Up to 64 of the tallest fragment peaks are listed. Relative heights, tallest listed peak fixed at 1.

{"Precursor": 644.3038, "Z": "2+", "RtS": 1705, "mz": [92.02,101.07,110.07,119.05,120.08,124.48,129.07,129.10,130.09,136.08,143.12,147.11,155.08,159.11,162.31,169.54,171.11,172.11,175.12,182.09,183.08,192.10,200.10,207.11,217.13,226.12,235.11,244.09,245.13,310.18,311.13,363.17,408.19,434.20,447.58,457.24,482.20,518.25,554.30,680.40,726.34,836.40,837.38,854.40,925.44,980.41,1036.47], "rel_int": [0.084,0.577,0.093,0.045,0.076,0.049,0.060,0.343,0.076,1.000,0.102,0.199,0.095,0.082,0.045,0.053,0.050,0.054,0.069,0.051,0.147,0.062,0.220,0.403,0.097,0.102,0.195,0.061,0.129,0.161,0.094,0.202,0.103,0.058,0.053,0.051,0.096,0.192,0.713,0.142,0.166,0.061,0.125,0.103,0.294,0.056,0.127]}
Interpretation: YAQAQGDPFYK
ID confidence: very high, 99%
Modified residues: none; Chemical formula: C60H82N14O18; Theoretical neutral mass: 1286.5932 Da; Intensity explained: 76%; From protein: Uncharacterized protein LOC103518002 (LOC103518002, A0A1S3DGN0); Protein's organism: Diaphorina citri; Residues the ladder does not order: Y1-A2, G6-D7, P8-F9
Assigned peaks: imm Q 101.07, imm F 120.08, y1-H2O 129.10, y1-NH3 130.09, imm Y 136.08, y1 147.11, int AQ-CO 172.11, int AQ 200.10, a2 207.11, int PF-CO 217.13, b2 235.11, int PF 245.13, y2 310.18, b3 363.17, int PFY 408.19, b4 434.20, y9-H2O^2 518.25, y4 554.30, y6 726.34, y7-H2O 836.40, y7-NH3 837.38, y7 854.40, y8 925.44, y9-NH3 1036.47

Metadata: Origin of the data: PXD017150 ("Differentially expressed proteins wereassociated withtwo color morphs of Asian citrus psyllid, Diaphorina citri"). This one is from Diaphorina citri. Proteins were proteolysed with trypsin. The data come from Q Exactive.